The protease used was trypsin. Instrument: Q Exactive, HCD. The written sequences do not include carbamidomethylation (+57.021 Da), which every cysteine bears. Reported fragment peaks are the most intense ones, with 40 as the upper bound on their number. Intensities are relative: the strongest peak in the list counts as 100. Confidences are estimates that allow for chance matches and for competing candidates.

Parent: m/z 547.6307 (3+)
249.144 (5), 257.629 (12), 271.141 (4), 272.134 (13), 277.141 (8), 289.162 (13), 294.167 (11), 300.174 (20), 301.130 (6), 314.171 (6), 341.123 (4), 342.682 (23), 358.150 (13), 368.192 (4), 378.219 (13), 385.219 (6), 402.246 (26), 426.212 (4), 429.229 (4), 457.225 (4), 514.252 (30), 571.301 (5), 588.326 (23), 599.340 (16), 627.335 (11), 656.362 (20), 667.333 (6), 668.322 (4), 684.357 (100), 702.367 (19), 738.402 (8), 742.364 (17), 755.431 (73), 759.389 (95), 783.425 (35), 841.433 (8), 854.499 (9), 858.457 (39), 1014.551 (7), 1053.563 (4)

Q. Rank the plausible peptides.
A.
1. RHYGLGVVGNWLNR (very high, 99%)

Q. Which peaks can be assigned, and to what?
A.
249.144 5 unassigned
257.629 12 b4++
271.141 4 internal VGN
272.134 13 y2-NH3
277.141 8 b2-NH3
289.162 13 y2
294.167 11 b2
300.174 20 unassigned
301.130 6 internal HY
314.171 6 b5++
341.123 4 unassigned
342.682 23 b6++
358.150 13 internal HYG
368.192 4 unassigned
378.219 13 unassigned
385.219 6 y3-NH3
402.246 26 y3
426.212 4 unassigned
429.229 4 unassigned
457.225 4 unassigned
514.252 30 b4
571.301 5 y4-NH3
588.326 23 y4
599.340 16 a5
627.335 11 b5
656.362 20 a6
667.333 6 b6-NH3
668.322 4 unassigned
684.357 100 b6
702.367 19 y5
738.402 8 unassigned
742.364 17 y6-NH3
755.431 73 a7
759.389 95 y6
783.425 35 b7
841.433 8 y7-NH3
854.499 9 unassigned
858.457 39 y7
1014.551 7 y9
1053.563 4 b10

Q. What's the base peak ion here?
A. The peak at m/z 684.357 comes from b6, that is, the first 6 residues (RHYGLG), charge 1+.

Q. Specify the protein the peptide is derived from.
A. Inactive rhomboid protein 2 (RHBDF2, Q6PJF5), residues 367 to 380.

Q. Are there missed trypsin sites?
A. 1 missed, following R1.

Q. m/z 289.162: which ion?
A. The ion y2 accounts for m/z 289.162: the last 2 residues (NR), charge 1+.